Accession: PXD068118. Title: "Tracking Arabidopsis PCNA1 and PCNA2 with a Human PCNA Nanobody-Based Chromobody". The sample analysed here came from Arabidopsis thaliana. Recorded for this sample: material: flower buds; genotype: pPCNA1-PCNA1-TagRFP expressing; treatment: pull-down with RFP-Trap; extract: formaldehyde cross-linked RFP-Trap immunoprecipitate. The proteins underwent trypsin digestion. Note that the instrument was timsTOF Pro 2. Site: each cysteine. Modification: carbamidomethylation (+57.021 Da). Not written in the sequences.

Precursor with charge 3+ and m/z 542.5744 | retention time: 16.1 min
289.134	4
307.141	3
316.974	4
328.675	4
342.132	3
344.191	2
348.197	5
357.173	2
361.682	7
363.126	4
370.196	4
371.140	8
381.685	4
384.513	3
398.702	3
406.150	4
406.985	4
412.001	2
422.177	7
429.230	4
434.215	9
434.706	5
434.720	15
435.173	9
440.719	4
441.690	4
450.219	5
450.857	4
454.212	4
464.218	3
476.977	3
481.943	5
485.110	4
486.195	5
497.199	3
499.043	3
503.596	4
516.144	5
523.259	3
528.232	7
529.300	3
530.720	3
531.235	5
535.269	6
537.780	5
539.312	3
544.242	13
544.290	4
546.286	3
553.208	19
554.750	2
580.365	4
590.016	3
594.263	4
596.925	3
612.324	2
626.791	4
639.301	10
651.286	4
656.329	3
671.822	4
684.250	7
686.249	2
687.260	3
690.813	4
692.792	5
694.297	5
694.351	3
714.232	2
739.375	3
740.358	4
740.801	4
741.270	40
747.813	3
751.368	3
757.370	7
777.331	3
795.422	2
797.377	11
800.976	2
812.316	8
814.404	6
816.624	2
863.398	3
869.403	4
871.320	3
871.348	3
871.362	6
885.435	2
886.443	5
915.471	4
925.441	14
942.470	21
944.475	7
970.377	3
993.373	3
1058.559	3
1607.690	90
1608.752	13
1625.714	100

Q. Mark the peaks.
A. 289.13 is y2-H2O | 307.14 is y2 | 328.68 is b5++ | 370.20 is b6-H2O++ | 371.14 is y6++ | 398.70 is b7-H2O++ | 422.18 is y3 | 434.22 is b8-H2O++ | 434.71 is b8-NH3++ | 435.17 is y8++ | 553.21 is y4 | 594.26 is b11-NH3++ | 639.30 is b5-NH3 | 651.29 is b12-H2O++ | 656.33 is b5 | 684.25 is y5 | 692.79 is y12++ | 739.38 is b6-H2O | 740.36 is b6-NH3 | 740.80 is y13-NH3++ | 741.27 is y6 | 757.37 is b6 | 797.38 is b7-NH3 | 812.32 is y7 | 814.40 is b7 | 885.44 is b8 | 925.44 is b9-NH3 | 942.47 is b9 | 970.38 is y9 | 1625.71 is prec

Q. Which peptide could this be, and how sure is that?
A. QLREETGAGMMDCK
Certainty: secure
Not ruled out: none close